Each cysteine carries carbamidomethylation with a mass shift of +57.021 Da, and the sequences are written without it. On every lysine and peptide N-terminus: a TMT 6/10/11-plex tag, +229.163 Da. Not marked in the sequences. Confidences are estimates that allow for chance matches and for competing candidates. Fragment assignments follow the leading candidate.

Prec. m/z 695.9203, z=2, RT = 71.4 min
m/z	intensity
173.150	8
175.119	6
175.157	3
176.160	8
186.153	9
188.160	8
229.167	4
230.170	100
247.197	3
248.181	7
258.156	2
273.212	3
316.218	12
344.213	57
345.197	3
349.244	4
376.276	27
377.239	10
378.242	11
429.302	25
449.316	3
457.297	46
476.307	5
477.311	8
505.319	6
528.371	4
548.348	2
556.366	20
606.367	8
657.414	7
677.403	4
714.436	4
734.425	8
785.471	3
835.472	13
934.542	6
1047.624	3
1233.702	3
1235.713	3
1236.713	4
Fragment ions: y1 (376.276) | y2 (505.319) | y3 (606.367) | y4 (677.403) | y5 (734.425) | y6 (835.472) | y7 (934.542) | y8 (1047.624) | b1 (344.213) | b2 (457.297) | b3 (556.366) | b4 (657.414) | b5 (714.436) | b6 (785.471) | a1 (316.218) | a2 (429.302) | a3 (528.371) | whole tag (230.170)
Best candidate: NLVTGATEK 99%
Mods: only the fixed ones; Error: +2.0 ppm; Bond coverage: 8 of 8; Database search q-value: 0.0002; From protein: Peptidyl-prolyl cis-trans isomerase (EMIHUDRAFT_414143, R1E946); Residues: 81-89; Species: Emiliania huxleyi; Residues the ladder does not order: none

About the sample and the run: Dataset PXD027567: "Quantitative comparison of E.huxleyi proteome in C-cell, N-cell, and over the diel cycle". Sample organism: Emiliania huxleyi. The sample was digested using trypsin. Spectra from Q Exactive HF, fragmentation method HCD.